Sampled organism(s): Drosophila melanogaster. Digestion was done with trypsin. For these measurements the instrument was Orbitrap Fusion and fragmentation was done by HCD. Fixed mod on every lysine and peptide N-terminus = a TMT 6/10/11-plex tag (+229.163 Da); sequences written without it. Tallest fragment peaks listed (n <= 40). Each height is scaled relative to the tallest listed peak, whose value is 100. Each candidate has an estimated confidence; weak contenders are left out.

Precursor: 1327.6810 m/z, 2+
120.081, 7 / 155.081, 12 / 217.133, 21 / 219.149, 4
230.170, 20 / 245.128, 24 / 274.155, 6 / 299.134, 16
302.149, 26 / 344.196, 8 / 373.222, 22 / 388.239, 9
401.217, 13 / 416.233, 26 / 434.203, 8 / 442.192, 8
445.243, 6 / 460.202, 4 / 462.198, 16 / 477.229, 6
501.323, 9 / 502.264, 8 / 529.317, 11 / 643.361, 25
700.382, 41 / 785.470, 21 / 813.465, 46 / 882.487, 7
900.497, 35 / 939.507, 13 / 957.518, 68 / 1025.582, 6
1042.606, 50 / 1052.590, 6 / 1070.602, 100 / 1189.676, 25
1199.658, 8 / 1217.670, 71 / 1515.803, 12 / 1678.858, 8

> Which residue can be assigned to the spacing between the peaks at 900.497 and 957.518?
Here the gap is 57.021, a match for glycine (G) with its residue mass of 57.021.

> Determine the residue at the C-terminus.
That is valine (V).

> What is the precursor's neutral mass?
Evaluating 2 × (m/z − 1.00728) gives 2653.347 Da.

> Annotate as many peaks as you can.
| m/z | ion |
|---|---|
| 1070.60 | b_9 |
| 1217.67 | b_10 |
| 957.52 | b_8 |
| 1042.61 | a_9 |
| 813.47 | b_6 |
| 700.38 | b_5 |
| 900.50 | b_7 |
| 302.15 | internal GPF |
| 416.23 | b_2 |
| 1189.68 | a_10 |
| 643.36 | b_4 |
| 245.13 | internal FP |
| 217.13 | internal FP-CO |
| 785.47 | a_6 |
| 230.17 | tag ion |
| 462.20 | internal PSNY |
| 299.13 | internal PSN |
| 401.22 | internal VGPF |
| 939.51 | b_8-H2O |
| 1515.80 | b_13 |
| 155.08 | internal GP |
| 529.32 | b_3 |
| 388.24 | a_2 |
| 501.32 | a_3 |
| 1199.66 | b_10-H2O |
| 434.20 | internal NYVG |
| 344.20 | internal PFV |
| 1678.86 | b_14 |
| 882.49 | b_7-H2O |
| 120.08 | Imm-F |
| 445.24 | internal LFPS |
| 1052.59 | b_9-H2O |
| 477.23 | y_5 |
| 460.20 | y_5-NH3 |

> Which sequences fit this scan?
GELNGLSGLFPSNYVGPFVTSGNV
Chance of being right: 99%
Also possible: none found

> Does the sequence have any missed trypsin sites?
No site was missed.

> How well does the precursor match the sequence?
Against the calculated m/z of 1327.6868, the error is -4.4 ppm.